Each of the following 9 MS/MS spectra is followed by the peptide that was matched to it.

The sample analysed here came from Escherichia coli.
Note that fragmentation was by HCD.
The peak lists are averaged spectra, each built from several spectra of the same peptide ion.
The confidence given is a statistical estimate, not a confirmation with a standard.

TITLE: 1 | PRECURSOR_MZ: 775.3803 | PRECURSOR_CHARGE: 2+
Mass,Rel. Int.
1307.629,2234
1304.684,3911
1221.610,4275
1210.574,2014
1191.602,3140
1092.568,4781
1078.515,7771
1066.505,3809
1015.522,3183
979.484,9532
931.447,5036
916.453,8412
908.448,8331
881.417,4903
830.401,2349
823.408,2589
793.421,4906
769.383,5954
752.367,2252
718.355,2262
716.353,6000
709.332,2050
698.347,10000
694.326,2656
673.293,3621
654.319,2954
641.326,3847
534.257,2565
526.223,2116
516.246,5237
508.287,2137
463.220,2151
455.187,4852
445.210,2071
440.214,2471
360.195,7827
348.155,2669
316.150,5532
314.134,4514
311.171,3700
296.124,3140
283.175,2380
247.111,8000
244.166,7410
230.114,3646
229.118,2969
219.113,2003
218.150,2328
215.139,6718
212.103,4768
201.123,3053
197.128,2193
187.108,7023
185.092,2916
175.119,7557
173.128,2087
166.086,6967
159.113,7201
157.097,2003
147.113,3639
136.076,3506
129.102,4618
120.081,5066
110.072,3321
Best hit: SVEFAVF(deam)AGPANDPK (0.99)
Peaks accounted for: 698.35 [y7], 244.17 [y2], 159.11 [a2], 187.11 [b2], 769.38 [y8], 316.15 [b3], 516.25 [b5-H2O], 120.08 [imm(F)], 129.10 [y1-H2O], 641.33 [y6], 147.11 [y1], 348.16 [internal EFA], 534.26 [b5], 463.22 [b4], 445.21 [b4-H2O]

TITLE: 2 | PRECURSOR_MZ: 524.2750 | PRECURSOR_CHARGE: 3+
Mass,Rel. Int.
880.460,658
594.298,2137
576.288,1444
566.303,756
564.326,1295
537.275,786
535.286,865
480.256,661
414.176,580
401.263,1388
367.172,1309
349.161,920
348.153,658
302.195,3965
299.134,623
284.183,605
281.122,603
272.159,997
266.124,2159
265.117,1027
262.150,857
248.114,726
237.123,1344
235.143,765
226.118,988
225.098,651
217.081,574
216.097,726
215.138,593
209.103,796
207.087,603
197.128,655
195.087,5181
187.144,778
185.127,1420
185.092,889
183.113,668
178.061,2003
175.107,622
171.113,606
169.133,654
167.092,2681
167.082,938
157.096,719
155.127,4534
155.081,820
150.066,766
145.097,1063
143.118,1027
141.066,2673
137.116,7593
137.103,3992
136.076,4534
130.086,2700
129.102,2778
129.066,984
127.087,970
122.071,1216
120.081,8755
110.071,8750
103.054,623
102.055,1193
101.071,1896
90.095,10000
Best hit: GHATLGGPNTTYVFK(+8) (0.99)
Peaks accounted for: 120.08 [imm(F)], 110.07 [imm(H)], 137.12 [y1-H2O], 195.09 [b2], 136.08 [imm(Y)], 155.13 [y1], 302.20 [y2], 167.09 [a2], 266.12 [b3], 594.30 [b7], 576.29 [b7-H2O], 401.26 [y3], 237.12 [internal TY-CO], 367.17 [b4], 564.33 [y4], 143.12 [internal LG-CO], 265.12 [internal TY], 272.16 [internal TLG], 127.09 [internal GP-CO], 349.16 [b4-H2O], 155.08 [internal GP], 209.10 [internal HA], 537.28 [b6], 187.14 [internal TL-CO], 566.30 [a7], 216.10 [internal NT], 248.11 [b3-H2O], 480.26 [b5], 880.46 [y7], 197.13 [internal TL-H2O], 171.11 [internal LG], 284.18 [y2-H2O], 215.14 [internal TL]

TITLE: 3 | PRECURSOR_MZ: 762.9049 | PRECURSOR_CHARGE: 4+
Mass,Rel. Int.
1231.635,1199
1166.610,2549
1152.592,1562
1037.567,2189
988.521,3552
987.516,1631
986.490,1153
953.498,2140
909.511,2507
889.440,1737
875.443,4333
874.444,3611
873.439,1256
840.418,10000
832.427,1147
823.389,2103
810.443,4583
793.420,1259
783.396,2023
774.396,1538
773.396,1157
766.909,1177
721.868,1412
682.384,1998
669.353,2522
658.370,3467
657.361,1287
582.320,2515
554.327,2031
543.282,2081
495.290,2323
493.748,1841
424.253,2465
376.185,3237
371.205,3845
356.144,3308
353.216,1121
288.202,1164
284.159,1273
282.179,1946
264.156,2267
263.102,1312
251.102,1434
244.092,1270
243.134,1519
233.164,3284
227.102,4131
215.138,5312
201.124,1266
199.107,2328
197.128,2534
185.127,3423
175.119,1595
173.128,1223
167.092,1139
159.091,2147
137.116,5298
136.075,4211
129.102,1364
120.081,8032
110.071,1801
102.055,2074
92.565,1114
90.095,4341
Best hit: ELPPEER(+10)PAAGAVINEAKEQVQQALNAR(+10) (0.90)
Peaks accounted for: 215.14 [a2], 810.44 [y7], 185.13 [y1], 1166.61 [y10], 909.51 [y8], 1037.57 [y9], 102.06 [a1], 554.33 [y5], 682.38 [y6], 243.13 [b2], 793.42 [y7-NH3], 832.43 [b23(3+)]

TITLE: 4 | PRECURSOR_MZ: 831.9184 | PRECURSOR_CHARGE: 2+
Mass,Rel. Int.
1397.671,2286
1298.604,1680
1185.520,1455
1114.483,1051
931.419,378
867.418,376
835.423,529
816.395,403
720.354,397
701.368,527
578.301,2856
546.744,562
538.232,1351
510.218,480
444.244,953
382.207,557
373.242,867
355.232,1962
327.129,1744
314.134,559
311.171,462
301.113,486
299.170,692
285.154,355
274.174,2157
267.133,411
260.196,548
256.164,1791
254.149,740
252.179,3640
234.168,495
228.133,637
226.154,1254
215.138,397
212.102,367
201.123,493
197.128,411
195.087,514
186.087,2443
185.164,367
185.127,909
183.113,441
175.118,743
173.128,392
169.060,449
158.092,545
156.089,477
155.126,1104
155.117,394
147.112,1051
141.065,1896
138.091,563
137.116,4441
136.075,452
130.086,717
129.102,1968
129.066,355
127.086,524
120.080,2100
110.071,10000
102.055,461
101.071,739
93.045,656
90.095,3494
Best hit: HKVIASC(cam)FFEASTR(+10) (0.99)
Peaks accounted for: 110.07 [imm(H)], 1397.67 [y12], 120.08 [imm(F)], 1298.60 [y11], 1185.52 [y10], 1114.48 [y9], 444.24 [y4], 185.13 [y1], 102.06 [imm(E)], 720.35 [y6], 867.42 [y7]

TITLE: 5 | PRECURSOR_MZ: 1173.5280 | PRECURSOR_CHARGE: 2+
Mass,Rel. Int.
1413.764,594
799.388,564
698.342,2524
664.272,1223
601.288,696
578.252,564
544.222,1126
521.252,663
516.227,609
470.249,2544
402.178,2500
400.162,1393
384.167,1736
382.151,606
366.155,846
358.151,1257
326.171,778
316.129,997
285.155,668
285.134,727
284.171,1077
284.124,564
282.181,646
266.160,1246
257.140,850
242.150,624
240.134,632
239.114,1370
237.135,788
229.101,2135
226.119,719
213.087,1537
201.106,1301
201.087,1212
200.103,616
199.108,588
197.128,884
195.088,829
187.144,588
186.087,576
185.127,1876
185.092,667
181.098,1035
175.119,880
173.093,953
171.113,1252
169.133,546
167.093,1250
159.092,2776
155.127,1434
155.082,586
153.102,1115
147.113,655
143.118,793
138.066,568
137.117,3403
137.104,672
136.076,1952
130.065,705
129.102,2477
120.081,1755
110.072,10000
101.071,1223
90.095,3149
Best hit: YTHFDAGTHGFNAQTPMWEK(+8) (0.90)
Peaks accounted for: 110.07 [imm(H)], 137.12 [y1-H2O], 159.09 [imm(W)], 470.25 [y3], 698.34 [y5], 402.18 [b3], 136.08 [imm(Y)], 120.08 [imm(F)], 384.17 [b3-H2O], 155.13 [y1], 400.16 [internal HFD], 266.16 [y2-H2O], 101.07 [imm(Q)], 664.27 [b5], 544.22 [internal PMWE], 284.17 [y2], 601.29 [y4], 516.23 [internal TPMW], 799.39 [y6]

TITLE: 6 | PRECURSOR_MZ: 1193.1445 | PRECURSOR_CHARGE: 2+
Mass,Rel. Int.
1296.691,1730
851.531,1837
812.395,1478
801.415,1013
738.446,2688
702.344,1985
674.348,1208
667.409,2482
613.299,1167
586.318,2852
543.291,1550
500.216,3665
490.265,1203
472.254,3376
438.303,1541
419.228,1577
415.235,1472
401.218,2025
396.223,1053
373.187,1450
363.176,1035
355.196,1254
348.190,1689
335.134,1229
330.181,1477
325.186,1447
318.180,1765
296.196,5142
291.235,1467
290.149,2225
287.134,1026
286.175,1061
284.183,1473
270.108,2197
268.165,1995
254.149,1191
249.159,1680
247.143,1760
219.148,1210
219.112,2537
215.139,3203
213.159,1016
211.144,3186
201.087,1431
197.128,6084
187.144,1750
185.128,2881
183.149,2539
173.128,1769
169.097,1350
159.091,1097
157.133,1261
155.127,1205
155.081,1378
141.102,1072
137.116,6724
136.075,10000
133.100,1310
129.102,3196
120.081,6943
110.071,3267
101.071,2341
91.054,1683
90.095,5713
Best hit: ITVFAAASLTNAMQDIATQFK(+8)K(+8) (0.90)
Peaks accounted for: 120.08 [imm(F)], 137.12 [y1-H2O], 197.13 [b2-H2O], 296.20 [b3-H2O], 215.14 [b2], 738.45 [y6], 667.41 [y5], 101.07 [imm(Q)], 290.15 [internal FAA], 268.17 [internal IAT-H2O], 851.53 [y7], 318.18 [internal VFA], 187.14 [a2], 1296.69 [y11], 348.19 [internal TVF], 419.23 [internal TVFA], 438.30 [y3], 330.18 [internal TVF-H2O], 291.24 [y2], 155.13 [y1], 286.18 [internal IAT], 287.13 [internal TNA]

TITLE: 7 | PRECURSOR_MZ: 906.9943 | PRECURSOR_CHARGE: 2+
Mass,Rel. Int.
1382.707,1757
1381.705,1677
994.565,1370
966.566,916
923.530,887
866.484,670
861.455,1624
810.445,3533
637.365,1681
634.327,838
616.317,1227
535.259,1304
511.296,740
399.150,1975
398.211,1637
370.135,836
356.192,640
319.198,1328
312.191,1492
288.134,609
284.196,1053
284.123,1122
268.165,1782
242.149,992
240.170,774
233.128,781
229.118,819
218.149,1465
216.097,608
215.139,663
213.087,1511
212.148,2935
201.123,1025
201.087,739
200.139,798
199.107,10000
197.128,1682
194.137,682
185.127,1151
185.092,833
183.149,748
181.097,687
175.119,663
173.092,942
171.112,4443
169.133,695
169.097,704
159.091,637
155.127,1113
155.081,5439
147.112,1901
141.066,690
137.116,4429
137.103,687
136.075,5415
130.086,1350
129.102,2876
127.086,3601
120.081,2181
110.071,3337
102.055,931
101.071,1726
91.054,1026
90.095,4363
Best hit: (fo)-RGQIVLDLAGGTGDLTAK (0.90)
Peaks accounted for: 810.45 [b7], 129.10 [y1-H2O], 147.11 [y1], 1382.71 [b14 isotope], 101.07 [imm(Q)], 1381.71 [b14], 218.15 [y2], 994.57 [b9], 130.09 [y1-NH3], 319.20 [y3], 201.12 [y2-NH3], 966.57 [a9], 923.53 [b8], 200.14 [y2-H2O]

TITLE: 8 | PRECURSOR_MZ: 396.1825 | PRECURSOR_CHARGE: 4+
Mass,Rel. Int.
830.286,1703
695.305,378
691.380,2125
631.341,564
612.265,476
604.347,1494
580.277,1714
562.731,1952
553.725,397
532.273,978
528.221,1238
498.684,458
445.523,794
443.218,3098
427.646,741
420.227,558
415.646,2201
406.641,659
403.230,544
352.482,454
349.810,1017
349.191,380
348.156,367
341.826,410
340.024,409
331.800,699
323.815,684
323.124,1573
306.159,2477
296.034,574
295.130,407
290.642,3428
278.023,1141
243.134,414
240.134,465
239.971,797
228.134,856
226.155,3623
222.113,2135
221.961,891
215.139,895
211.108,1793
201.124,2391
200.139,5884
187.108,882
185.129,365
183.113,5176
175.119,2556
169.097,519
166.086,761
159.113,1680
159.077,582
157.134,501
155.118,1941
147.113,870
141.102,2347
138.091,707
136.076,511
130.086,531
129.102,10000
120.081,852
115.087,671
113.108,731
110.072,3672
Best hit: NLEVCPKCDHHMR (0.99)
Peaks accounted for: 200.14 [a2], 110.07 [imm(H)], 290.64 [y4(2+)], 443.22 [y3], 175.12 [y1], 306.16 [y2], 222.11 [y3(2+)], 211.11 [b2-NH3], 580.28 [y4], 228.13 [b2], 341.83 [y8(3+)], 695.31 [y5], 348.16 [y5(2+)]

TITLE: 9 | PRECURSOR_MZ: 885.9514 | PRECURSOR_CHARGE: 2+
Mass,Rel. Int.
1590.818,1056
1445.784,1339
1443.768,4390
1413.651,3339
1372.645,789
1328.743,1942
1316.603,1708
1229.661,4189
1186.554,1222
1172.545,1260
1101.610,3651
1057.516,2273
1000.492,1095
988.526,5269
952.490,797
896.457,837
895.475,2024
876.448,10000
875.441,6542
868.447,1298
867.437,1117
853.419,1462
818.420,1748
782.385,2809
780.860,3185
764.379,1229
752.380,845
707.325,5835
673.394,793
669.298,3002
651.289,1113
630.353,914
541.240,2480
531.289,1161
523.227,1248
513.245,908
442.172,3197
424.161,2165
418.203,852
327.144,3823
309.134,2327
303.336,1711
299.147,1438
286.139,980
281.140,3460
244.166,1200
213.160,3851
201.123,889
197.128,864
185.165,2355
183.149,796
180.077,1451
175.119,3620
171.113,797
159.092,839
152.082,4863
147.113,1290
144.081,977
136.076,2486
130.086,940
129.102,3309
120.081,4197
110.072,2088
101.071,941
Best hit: (carb)-HFDVQLLGGMVLNER (0.99)
Peaks accounted for: 875.44 [y8], 988.53 [y9], 1443.77 [y13], 120.08 [imm(F)], 1229.66 [y11], 1101.61 [y10], 175.12 [y1], 110.07 [imm(H)], 1328.74 [y12], 818.42 [y7], 531.29 [y4], 1590.82 [y14], 101.07 [imm(Q)], 630.35 [y5], 418.20 [y3], 896.46 [b7]